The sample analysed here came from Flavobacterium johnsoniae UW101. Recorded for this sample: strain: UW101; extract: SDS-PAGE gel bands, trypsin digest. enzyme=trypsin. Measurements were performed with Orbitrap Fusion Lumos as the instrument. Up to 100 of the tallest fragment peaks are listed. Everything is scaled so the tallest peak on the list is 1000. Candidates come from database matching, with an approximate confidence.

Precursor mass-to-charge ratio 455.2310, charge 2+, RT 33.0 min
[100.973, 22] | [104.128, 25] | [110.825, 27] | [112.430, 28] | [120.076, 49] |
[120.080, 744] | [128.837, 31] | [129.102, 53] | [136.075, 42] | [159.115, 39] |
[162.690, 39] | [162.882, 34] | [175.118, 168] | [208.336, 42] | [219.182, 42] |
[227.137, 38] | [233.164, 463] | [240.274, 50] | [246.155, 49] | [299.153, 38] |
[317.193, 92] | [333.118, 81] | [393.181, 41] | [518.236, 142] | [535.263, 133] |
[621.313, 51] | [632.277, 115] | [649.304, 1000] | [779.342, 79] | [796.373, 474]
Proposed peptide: LFNW[Dioxidation]AAR, 0.90
Formula: C42H60N12O11; Error: -3.3 ppm; Backbone bonds with an ion: 6 of 6; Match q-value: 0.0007; Protein: Candidate beta-glycosyltransferase Glycosyltransferase family 2 protein (Fjoh_0111, A5FNR4); Organism: Flavobacterium johnsoniae; Precursor neutral mass: 908.447 Da; Order taken from the database: none
Peak identities: {"y1": 175.118, "y2": 246.155, "y3": 317.193, "y4": 535.263, "y5": 649.304, "y6": 796.373, "y4-NH3": 518.236, "y5-NH3": 632.277, "y6-NH3": 779.342, "a2": 233.164, "NW[Dioxidation] internal": 333.118, "imm. F": 120.080}